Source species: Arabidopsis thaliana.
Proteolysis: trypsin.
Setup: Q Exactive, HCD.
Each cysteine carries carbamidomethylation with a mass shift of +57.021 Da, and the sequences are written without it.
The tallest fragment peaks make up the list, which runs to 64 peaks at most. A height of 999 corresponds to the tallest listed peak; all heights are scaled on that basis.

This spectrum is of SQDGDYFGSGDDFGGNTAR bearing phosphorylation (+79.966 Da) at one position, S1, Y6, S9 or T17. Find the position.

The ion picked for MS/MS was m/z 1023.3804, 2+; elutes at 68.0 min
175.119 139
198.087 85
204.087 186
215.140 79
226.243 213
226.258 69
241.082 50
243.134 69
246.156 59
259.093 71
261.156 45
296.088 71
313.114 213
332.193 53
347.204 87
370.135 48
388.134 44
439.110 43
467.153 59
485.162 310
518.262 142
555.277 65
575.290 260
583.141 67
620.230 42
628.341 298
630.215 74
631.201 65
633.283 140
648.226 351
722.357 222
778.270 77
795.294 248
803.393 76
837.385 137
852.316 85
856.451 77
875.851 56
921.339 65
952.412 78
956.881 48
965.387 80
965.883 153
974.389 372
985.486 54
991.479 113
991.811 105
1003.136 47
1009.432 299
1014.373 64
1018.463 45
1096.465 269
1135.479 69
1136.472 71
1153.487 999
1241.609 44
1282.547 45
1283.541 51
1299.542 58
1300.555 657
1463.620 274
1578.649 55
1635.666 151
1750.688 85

The modification resides on S1; written in full, S[Phospho]QDGDYFGSGDDFGGNTAR. ion(s): y14 at 1463.620, y16 at 1635.666 and y17 at 1750.688 | fits: S1 | does not fit: Y6. y12 at 1153.487, y13 at 1300.555 and y14 at 1463.620 can be matched with the modification on S1, but not with it on S9. The modification must be on S1, not on T17, to fit y10 at 1009.432, y12 at 1153.487 and y13 at 1300.555.

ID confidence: almost certain
What each peak is:
- 1153.487: y12
- 1300.555: y13
- 974.389: p-H3PO4++
- 648.226: b6-H3PO4
- 485.162: b5-H3PO4
- 1009.432: y10
- 1463.620: y14
- 1096.465: y11
- 575.290: y6
- 795.294: b7-H3PO4
- 722.357: y7
- 313.114: b3-H3PO4
- 1635.666: y16
- 175.119: y1
- 837.385: y8
- 347.204: y3
- 1750.688: y17
- 852.316: b8-H3PO4
- 198.087: b2-H3PO4
- 952.412: y9
- 1136.472: y12-H2O M+1
- 1135.479: y12-H2O
- 583.141: b5
- 1014.373: p-H2O++
- 246.156: y2
- 875.851: y17++
- 1578.649: y15
- 1283.541: y13-H2O M+1
- 370.135: b4-H3PO4
- 1282.547: y13-H2O